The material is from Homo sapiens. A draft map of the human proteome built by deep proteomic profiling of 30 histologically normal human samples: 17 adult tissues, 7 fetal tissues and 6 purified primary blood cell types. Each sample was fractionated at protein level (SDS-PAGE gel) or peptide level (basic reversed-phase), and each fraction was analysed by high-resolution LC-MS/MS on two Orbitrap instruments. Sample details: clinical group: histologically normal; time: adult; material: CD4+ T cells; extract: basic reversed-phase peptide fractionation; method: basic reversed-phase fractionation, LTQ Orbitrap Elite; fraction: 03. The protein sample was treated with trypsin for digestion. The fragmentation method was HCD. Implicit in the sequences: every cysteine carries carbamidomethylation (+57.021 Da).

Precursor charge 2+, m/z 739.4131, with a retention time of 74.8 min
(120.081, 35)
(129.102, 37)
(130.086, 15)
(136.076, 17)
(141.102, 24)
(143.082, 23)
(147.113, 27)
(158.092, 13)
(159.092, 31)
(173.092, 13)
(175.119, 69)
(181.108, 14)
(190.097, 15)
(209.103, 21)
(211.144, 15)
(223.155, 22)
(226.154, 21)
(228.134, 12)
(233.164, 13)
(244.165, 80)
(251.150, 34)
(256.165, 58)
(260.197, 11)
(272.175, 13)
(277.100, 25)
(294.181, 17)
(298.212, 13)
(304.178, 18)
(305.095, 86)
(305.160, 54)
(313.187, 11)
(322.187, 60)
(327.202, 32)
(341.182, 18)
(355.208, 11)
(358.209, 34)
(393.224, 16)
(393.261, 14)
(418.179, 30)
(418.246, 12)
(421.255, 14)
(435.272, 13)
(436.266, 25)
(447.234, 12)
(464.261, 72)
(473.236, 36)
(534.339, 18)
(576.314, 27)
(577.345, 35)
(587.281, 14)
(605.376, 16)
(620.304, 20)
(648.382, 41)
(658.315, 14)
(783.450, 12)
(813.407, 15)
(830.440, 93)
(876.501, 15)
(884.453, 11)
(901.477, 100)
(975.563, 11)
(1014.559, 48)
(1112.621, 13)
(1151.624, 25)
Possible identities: {"(+43.01)-VLAHLAPLFDNPK": 0.99}
Modifications: carbamylation on the N-terminus | Monoisotopic mass: 1476.8089 Da | Precursor error: +1.9 ppm | Intensity explained: 64% | Cleavages seen: 11 of 12 | Protein match: Integrator complex subunit 3 (INTS3, Q68E01) | Species: Homo sapiens | Precursor neutral mass: 1476.812 Da | Stretches of unproven order: P7-L8
Peak annotations:
120.08  imm F
129.10  y1-H2O
130.09  y1-NH3
143.08  b1
147.11  y1
181.11  internal AH-CO
209.10  internal AH
211.14  internal PL
223.16  internal HL-CO
226.15  y2-H2O
244.17  y2
251.15  internal HL
256.17  b2
322.19  internal LAH
327.20  b3
341.18  y3-NH3
358.21  y3
393.22  internal AHLA
435.27  internal LAHL
436.27  a4
464.26  b4
473.24  y4
576.31  y10++
577.35  b5
587.28  internal PLFDN
620.30  y5
648.38  b6
813.41  y7-NH3
830.44  y7
884.45  y8-NH3
901.48  y8
1014.56  y9
1151.62  y10